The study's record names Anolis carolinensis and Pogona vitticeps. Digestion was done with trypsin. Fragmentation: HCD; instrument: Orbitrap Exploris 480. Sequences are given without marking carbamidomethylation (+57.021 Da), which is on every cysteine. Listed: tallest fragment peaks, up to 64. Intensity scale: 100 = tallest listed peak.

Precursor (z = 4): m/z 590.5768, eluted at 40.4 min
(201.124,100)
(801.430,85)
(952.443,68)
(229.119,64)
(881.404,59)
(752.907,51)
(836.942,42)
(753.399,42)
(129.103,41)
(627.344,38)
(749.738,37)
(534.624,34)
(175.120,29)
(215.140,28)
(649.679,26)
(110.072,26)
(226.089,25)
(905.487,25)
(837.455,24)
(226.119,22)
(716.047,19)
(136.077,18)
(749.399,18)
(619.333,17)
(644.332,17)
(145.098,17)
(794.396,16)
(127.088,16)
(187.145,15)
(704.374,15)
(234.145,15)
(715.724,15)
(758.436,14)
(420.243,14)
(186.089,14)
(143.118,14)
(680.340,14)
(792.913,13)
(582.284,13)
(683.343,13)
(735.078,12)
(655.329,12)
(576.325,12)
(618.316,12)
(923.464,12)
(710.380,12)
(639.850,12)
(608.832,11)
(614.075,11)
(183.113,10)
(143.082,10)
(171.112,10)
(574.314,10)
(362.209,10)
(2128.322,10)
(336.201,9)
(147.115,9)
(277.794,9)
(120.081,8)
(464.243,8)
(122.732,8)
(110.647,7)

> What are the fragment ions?
y1 175.12
y10(2+) 639.85
y11(2+) 704.37
y12(2+) 752.91
y13(2+) 801.43
y13(3+) 534.62
y14(2+) 836.94
y15(2+) 905.49
y16(3+) 649.68
y18(3+) 715.72
y19(3+) 749.40
b2 215.14
b7 758.44
y13-NH3(2+) 792.91
a2 187.15
H immonium 110.07
F immonium 120.08
y19(3+)+i 749.74

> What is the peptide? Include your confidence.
{"LTVVHHAPPEETTLRPMFKR": "high"}

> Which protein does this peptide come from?
Titin (TTN, A0ABM5EUM0, Pogona vitticeps), residues 33855 to 33874.

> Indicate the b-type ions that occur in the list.
b2 and b7.

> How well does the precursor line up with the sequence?
Theoretical m/z = 590.5730, thus error = +6.4 ppm.

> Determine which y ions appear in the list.
y1, y10, y11, y12, y13, y14, y15, y16, y18 and y19.